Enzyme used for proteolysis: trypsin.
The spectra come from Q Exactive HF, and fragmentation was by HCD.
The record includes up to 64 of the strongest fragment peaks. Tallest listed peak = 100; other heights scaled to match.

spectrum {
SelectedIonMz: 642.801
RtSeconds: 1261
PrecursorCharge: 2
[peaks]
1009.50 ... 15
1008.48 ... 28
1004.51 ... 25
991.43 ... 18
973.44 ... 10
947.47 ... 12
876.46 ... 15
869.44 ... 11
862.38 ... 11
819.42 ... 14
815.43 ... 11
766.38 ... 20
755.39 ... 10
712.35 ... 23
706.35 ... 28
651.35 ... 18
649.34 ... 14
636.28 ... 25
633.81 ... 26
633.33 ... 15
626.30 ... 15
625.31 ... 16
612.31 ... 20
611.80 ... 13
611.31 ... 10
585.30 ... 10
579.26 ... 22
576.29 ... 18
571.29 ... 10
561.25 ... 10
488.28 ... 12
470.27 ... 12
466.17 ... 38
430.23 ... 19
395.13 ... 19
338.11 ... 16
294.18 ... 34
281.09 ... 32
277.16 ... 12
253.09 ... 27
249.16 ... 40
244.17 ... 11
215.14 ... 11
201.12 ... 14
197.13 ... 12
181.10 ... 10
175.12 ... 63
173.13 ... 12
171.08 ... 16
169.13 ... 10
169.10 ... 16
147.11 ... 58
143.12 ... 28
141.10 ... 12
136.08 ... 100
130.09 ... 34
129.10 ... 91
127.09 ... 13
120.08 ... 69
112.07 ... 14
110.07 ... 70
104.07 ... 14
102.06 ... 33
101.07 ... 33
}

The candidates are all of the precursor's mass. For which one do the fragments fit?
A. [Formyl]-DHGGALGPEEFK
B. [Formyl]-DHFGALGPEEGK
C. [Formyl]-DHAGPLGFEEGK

Answer: A
Matching the b and y ions to the spectrum gives 15 for A, 4 for B and 5 for C.

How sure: high
Identified fragments: 102.06 Imm-E, 110.07 Imm-H, 120.08 Imm-F, 129.10 y1-H2O, 130.09 y1-NH3, 147.11 y1, 253.09 a2, 277.16 y2-NH3, 281.09 b2, 294.18 y2, 338.11 b3, 395.13 b4, 466.17 b5, 561.25 b6-H2O, 571.29 y11(2+), 579.26 b6, 636.28 b7, 706.35 y6, 819.42 y7, 862.38 b9, 947.47 y9, 991.43 b10, 1004.51 y10